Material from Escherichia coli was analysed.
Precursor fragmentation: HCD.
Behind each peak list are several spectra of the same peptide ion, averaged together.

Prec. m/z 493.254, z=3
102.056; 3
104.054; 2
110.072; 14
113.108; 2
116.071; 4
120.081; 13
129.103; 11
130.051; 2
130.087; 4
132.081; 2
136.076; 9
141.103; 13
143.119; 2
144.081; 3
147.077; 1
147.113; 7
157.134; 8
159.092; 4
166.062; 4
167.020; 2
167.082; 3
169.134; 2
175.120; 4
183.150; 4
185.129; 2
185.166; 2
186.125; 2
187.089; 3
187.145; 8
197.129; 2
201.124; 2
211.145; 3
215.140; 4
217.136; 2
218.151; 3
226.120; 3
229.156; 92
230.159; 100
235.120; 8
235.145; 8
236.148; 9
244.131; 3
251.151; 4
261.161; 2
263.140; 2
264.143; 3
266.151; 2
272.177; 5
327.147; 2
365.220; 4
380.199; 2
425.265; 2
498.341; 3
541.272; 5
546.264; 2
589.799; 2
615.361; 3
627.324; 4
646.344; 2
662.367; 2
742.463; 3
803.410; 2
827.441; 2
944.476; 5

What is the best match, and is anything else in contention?
LWPHSESYIFAK, 0.98

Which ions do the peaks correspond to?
{"102.056": "imm. E", "110.072": "imm. H", "120.081": "imm. F", "129.103": "y1-H2O", "130.087": "y1-NH3", "136.076": "imm. Y", "147.113": "y1", "159.092": "imm. W", "201.124": "y2-NH3", "218.151": "y2", "272.177": "a2", "365.220": "y3", "541.272": "y9²⁺", "589.799": "y10²⁺", "944.476": "y8"}

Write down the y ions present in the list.
y1, y2, y3, y8, y9 and y10.